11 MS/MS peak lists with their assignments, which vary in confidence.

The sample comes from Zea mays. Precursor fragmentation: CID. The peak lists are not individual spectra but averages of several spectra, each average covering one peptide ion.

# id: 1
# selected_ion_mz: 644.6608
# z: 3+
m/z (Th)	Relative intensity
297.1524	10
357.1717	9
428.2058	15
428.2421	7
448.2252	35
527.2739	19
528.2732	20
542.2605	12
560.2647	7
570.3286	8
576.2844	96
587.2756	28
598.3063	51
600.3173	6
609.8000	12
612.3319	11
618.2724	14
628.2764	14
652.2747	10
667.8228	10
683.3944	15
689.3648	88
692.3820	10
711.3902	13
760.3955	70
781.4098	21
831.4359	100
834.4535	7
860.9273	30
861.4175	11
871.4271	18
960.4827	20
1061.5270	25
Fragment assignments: {"y3": 448.2252, "y4": 576.2844, "y5": 689.3648, "y6": 760.3955, "y7": 831.4359, "y8": 960.4827, "y9": 1061.5270, "y11++": 667.8228, "b6": 527.2739, "b7": 598.3063, "b8": 711.3902, "b9": 871.4271, "a8": 683.3944, "int(GADL)": 357.1717}
Likeliest peptide: VGADLAALC[Carbamidomethyl]TEAALQC[Carbamidomethyl]IR
Reliability: 0.99
Intensity explained: 69%

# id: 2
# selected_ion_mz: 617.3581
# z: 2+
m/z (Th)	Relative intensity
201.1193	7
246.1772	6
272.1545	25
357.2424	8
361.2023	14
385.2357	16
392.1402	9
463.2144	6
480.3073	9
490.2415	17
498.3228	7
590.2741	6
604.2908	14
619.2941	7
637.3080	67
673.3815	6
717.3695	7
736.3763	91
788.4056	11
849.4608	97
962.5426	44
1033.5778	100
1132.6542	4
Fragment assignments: {"y2": 246.1772, "y3": 361.2023, "y4": 490.2415, "y5": 637.3080, "y6": 736.3763, "y7": 849.4608, "y8": 962.5426, "y9": 1033.5778, "y10": 1132.6542, "b2": 201.1193, "b3": 272.1545, "b4": 385.2357, "b5": 498.3228, "y5-H2O": 619.2941, "b5-H2O": 480.3073, "a4": 357.2424, "int(FED)": 392.1402}
Likeliest peptide: TVALLVFEDVK
Reliability: 0.99
Intensity explained: 91%

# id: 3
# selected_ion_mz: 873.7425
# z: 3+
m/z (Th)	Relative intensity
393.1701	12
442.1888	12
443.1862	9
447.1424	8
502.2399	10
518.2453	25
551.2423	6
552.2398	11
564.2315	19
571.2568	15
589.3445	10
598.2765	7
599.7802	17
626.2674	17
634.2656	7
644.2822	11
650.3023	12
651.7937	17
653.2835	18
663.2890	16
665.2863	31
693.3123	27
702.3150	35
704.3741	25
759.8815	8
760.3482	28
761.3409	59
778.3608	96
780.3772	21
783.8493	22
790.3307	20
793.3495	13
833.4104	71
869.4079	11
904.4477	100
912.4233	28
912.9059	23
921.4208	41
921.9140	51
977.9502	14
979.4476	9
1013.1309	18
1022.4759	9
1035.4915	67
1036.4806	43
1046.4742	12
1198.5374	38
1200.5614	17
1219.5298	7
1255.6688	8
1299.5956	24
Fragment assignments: {"y5": 589.3445, "y6": 704.3741, "y7": 833.4104, "y8": 904.4477, "y9": 1035.4915, "y9++": 518.2453, "y10": 1198.5374, "y10++": 599.7802, "y11": 1299.5956, "y11++": 650.3023, "y16++": 921.4208, "y17++": 977.9502, "b3": 393.1701, "b5": 551.2423, "b6": 665.2863, "b7": 778.3608, "b11": 1219.5298, "y16-H2O++": 912.4233, "y16-NH3++": 912.9059, "b7-H2O": 760.3482, "b7-NH3": 761.3409, "int(PQTD)": 442.1888, "int(MAED)": 447.1424, "int(PQTDTT)": 644.2822, "y16++ 13C": 921.9140, "y9 13C": 1036.4806}
Likeliest peptide: TYQGTNLPQTDTTYMAEDIESIK
Reliability: 0.99
Intensity explained: 70%

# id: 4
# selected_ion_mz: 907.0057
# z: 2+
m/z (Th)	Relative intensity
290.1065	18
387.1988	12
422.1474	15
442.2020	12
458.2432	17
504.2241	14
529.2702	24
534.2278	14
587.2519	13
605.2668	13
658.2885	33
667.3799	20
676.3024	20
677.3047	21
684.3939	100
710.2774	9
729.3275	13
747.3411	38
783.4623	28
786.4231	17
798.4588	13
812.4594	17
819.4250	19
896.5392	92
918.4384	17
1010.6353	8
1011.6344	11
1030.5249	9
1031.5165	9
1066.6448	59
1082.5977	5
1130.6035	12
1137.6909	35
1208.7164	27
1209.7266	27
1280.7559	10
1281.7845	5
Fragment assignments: {"y6": 684.3939, "y7": 783.4623, "y8": 896.5392, "y10": 1066.6448, "y11": 1137.6909, "y12": 1208.7164, "b4": 534.2278, "b5": 605.2668, "b6": 676.3024, "b7": 747.3411, "b10": 1030.5249, "b5-H2O": 587.2519, "b6-H2O": 658.2885, "b7-H2O": 729.3275, "b10 13C": 1031.5165, "y12 13C": 1209.7266}
Likeliest peptide: W[Oxidation]AM[Oxidation]LAAAGILVPDLLAR
Reliability: 0.90
Intensity explained: 64%

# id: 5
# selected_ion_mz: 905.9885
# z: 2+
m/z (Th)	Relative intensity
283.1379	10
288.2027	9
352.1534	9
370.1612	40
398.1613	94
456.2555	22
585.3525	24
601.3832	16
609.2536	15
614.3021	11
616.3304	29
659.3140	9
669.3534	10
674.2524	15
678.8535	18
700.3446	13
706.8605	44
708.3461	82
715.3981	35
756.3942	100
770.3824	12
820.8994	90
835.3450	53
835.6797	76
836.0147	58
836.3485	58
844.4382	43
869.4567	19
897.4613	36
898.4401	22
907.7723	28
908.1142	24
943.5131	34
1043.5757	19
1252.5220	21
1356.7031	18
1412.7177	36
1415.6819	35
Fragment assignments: {"y6": 616.3304, "y7": 715.3981, "y8": 844.4382, "y9": 943.5131, "y14": 1412.7177, "y14++": 706.8605, "y15++": 756.3942, "b4": 456.2555, "parent-NH3++": 897.4613}
Likeliest peptide: WLVGPSEVVEVEVGGVR
Reliability: 0.90
Intensity explained: 30%

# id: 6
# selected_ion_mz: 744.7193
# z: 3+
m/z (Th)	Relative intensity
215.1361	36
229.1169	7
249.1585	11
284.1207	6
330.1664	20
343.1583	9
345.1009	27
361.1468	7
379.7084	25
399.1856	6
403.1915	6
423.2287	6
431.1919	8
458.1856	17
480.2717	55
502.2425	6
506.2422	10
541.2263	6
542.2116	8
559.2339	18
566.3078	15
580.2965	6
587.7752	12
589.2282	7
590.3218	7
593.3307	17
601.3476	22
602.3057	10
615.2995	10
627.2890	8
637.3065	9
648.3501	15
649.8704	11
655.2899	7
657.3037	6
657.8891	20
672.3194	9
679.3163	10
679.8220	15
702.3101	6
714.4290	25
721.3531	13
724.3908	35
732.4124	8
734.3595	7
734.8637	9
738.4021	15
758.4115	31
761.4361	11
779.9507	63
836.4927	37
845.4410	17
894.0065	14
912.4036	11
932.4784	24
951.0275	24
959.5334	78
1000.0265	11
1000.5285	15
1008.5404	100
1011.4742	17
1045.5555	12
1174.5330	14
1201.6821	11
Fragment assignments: {"y6": 648.3501, "y7": 761.4361, "y9": 959.5334, "y9++": 480.2717, "b9": 912.4036, "b10": 1011.4742, "b11": 1174.5330, "y8-NH3++": 423.2287, "a2": 249.1585, "int(PTLSSE)": 615.2995}
Likeliest peptide: YIAGESYAGVYVPTLSSEVVK
Reliability: 0.90
Intensity explained: 20%

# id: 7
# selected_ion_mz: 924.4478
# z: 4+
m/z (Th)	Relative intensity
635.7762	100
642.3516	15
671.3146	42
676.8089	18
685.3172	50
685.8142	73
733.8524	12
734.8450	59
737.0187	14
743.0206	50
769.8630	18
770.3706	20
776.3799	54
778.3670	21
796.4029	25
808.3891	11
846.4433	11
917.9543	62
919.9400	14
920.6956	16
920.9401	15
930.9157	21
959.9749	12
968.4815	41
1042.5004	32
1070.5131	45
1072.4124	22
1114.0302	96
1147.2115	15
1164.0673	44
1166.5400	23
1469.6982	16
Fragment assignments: {"y5": 642.3516, "y13++": 796.4029, "y15++": 917.9543, "y16++": 968.4815, "y18++": 1070.5131, "y19++": 1114.0302, "y19+++": 743.0206, "b13++": 635.7762, "b14++": 685.3172, "b15++": 734.8450, "b16++": 778.3670, "b19++": 930.9157, "y16-NH3++": 959.9749, "parent-H2O++++": 919.9400, "b14++ 13C": 685.8142}
Likeliest peptide: VVDSTHPGFSAGDVVSGM[Oxidation]TGWEDYSLITKPEQLR
Reliability: 0.60
Competing matches: none of these (prob. 0.40)

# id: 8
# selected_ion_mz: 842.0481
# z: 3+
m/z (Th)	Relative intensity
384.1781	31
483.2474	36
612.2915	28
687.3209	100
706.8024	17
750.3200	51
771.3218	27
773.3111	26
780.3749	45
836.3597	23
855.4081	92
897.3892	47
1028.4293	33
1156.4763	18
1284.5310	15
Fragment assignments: {"y7": 687.3209, "y9": 855.4081, "b6": 750.3200, "b7": 897.3892, "b8": 1028.4293, "b9": 1156.4763, "b10": 1284.5310, "parent-NH3+++": 836.3597, "int(PGTQ)": 384.1781, "int(PGTQV)": 483.2474, "int(PGTQVE)": 612.2915}
Likeliest peptide: VETYQEFMQQQEQPAPGTQVEG
Reliability: 0.90
Intensity explained: 80%

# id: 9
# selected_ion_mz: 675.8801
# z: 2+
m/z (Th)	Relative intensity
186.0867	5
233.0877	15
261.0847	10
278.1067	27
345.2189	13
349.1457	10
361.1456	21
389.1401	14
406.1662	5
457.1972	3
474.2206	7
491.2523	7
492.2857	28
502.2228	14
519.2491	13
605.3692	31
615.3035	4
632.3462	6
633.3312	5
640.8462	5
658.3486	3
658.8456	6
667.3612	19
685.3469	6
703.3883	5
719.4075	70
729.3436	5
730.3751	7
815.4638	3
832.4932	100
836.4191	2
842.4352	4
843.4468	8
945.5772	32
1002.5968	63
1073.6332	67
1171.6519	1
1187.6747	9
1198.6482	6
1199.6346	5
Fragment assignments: {"y3": 345.2189, "y4": 492.2857, "y5": 605.3692, "y6": 719.4075, "y7": 832.4932, "y8": 945.5772, "y9": 1002.5968, "y10": 1073.6332, "y11": 1187.6747, "b2": 278.1067, "b3": 349.1457, "b4": 406.1662, "b5": 519.2491, "y7-NH3": 815.4638, "b2-NH3": 261.0847, "b4-NH3": 389.1401, "b5-NH3": 502.2228, "b6-NH3": 615.3035, "b7-NH3": 729.3436, "b8-NH3": 842.4352, "a5": 491.2523, "parent-NH3++": 667.3612, "int(NA)": 186.0867}
Likeliest peptide: YNAGLLNLFGLR
Reliability: 0.99
Intensity explained: 83%

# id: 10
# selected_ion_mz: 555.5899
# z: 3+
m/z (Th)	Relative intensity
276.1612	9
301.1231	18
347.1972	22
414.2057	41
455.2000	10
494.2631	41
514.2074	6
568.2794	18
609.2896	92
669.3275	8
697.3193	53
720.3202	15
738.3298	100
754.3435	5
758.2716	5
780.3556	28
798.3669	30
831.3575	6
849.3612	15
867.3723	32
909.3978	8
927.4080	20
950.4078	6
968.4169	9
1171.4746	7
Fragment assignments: {"y2": 276.1612, "y3": 347.1972, "y4": 494.2631, "y5": 609.2896, "y6": 738.3298, "y7": 867.3723, "y8": 968.4169, "b2": 301.1231, "b3": 414.2057, "b5": 568.2794, "b6": 697.3193, "b7": 798.3669, "b8": 927.4080, "b10": 1171.4746, "y6-H2O": 720.3202, "y7-H2O": 849.3612, "y8-H2O": 950.4078, "b7-H2O": 780.3556, "b8-H2O": 909.3978, "b8-H2O++": 455.2000, "a6": 669.3275, "int(PGETE)": 514.2074}
Likeliest peptide: YHLPGETEEDFATR
Reliability: 0.99
Intensity explained: 97%

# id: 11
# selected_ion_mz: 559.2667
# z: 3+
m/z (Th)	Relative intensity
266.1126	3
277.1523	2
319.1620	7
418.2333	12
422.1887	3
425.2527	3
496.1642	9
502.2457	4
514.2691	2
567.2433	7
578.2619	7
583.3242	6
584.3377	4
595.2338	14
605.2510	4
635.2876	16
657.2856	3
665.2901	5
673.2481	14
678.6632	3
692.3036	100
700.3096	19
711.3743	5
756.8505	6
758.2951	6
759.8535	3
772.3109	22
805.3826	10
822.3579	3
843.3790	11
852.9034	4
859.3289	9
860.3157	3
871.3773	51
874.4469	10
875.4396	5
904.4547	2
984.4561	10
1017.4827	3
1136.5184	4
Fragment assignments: {"y3": 319.1620, "y4": 418.2333, "y5": 578.2619, "y6": 635.2876, "y7": 692.3036, "y8": 805.3826, "y9": 904.4547, "y14++": 700.3096, "y15++": 756.8505, "b2": 277.1523, "b6": 657.2856, "b7": 772.3109, "b8": 871.3773, "b9": 984.4561, "a8": 843.3790}
Likeliest peptide: YIAGHN[Deamidated]DVIGGC[Carbamidomethyl]VSGR
Reliability: 0.99
Intensity explained: 67%